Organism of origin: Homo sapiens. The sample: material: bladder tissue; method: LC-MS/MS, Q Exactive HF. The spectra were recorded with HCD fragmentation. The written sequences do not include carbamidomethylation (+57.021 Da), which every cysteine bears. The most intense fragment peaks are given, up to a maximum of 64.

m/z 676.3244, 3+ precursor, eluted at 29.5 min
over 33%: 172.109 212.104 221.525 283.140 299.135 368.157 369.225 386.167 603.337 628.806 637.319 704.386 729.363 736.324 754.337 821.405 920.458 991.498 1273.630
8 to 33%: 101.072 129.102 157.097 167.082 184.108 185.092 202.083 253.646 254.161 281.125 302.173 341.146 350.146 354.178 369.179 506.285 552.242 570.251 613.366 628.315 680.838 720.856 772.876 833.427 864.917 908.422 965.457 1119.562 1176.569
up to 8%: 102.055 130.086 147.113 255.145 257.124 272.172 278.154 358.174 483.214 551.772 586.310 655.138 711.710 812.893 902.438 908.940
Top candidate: PNSSPSPSPGQASETPHPRP, probability 0.99
Chemical formula: C85H131N27O31 | Theoretical neutral mass: 2025.9504 Da | Bonds covered: 18 of 19 | Residues whose order the peaks leave open: R19-P20
Interpreted peaks:
603.337	y5
369.225	y3
637.319	y12^2
212.104	b2
920.458	y8
991.498	y9
283.140	int. PGQ
821.405	y16^2
729.363	y14^2
754.337	b8
386.167	b4
1273.630	y12
368.157	b4-H2O
736.324	b8-H2O
299.135	b3
704.386	y6
628.806	y12-NH3^2
552.242	b6-H2O
833.427	y7
185.092	int. SP
1176.569	y11
570.251	b6
369.179	int. SPSP
302.173	y5^2
167.082	int. SP-H2O
254.161	y2-H2O
864.917	y17^2
157.097	int. SP-CO
281.125	b3-H2O
184.108	a2
101.072	imm. Q
772.876	y15^2
202.083	int. NS
628.315	y12-H2O^2
965.457	y19^2
253.646	y4^2
506.285	y4
354.178	int. PGQA
680.838	y13^2
1119.562	y10
720.856	y14-NH3^2
551.772	y10-NH3^2
272.172	y2
255.145	y2-NH3
102.055	imm. E
257.124	int. GQA
812.893	y16-NH3^2
358.174	a4
586.310	y5-NH3